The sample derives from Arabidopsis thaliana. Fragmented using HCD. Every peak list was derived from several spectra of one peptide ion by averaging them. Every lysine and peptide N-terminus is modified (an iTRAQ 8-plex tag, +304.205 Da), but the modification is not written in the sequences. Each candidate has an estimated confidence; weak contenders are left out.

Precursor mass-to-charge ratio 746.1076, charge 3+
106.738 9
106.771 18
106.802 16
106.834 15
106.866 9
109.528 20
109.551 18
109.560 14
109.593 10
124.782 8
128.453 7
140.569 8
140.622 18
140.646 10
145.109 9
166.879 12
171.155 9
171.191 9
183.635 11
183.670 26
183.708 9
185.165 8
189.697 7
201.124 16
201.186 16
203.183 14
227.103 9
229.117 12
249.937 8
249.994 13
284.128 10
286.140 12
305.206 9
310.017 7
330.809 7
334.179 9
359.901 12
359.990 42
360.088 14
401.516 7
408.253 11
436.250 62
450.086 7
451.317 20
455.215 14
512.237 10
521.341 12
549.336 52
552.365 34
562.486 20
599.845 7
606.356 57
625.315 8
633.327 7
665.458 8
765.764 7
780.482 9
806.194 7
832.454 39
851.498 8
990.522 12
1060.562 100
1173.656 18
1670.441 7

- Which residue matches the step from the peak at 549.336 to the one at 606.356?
  The match is glycine (G): gap 57.020, residue mass 57.021.

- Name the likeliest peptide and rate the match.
  - MLGPEIDLIVADITK (confidence 99%)

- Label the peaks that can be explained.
  201.124 is internal ID-CO, 227.103 is internal PE, 229.117 is internal ID, 284.128 is internal GPE, 286.140 is internal VAD, 305.206 is cleaved tag, 408.253 is a1, 436.250 is b1, 451.317 is y1, 455.215 is internal PEID, 521.341 is a2, 549.336 is b2, 552.365 is y2, 606.356 is b3, 665.458 is y3, 780.482 is y4, 832.454 is b5, 1060.562 is b7, 1173.656 is b8

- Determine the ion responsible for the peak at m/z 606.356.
  The ion at m/z 606.356 is b3, corresponding to the first 3 residues (MLG), charge 1+.

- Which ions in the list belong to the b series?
  b1, b2, b3, b5, b7 and b8.

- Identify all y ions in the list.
  y1, y2, y3 and y4.